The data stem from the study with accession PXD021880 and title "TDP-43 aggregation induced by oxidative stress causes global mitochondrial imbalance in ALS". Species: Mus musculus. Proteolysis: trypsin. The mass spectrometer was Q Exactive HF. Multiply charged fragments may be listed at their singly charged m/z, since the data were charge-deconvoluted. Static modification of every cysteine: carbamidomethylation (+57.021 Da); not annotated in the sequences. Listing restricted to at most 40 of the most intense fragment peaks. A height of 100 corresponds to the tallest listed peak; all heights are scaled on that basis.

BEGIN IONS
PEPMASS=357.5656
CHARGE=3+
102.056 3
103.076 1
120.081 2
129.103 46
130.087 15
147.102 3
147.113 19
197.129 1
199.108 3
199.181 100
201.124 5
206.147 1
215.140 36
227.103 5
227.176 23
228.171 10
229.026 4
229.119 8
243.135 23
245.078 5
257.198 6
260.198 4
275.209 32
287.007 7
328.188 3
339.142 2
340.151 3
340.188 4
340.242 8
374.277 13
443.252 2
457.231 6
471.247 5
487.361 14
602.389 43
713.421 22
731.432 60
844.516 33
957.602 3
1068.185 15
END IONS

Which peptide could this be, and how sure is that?
LLLEDLVKK
Conf.: near certain, 99%

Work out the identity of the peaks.
102.056 -> immonium E; 129.103 -> y1-H2O; 130.087 -> y1-NH3; 147.113 -> y1; 199.181 -> a2; 201.124 -> int(DL-CO); 215.140 -> int(LE-CO); 227.176 -> b2; 228.171 -> int(VK); 229.119 -> int(DL); 243.135 -> int(LE); 245.078 -> int(ED); 257.198 -> y2-H2O; 275.209 -> y2; 328.188 -> int(DLV); 374.277 -> y3; 457.231 -> int(EDLV); 471.247 -> int(LLED); 487.361 -> y4; 602.389 -> y5; 713.421 -> y6-H2O; 731.432 -> y6; 844.516 -> y7; 957.602 -> y8

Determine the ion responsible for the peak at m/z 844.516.
For m/z 844.516, the assignment is y7: the last 7 residues (LEDLVKK), charge 1+.

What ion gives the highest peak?
Peak m/z 199.181 -> a2: the first 2 residues (LL), charge 1+, minus CO.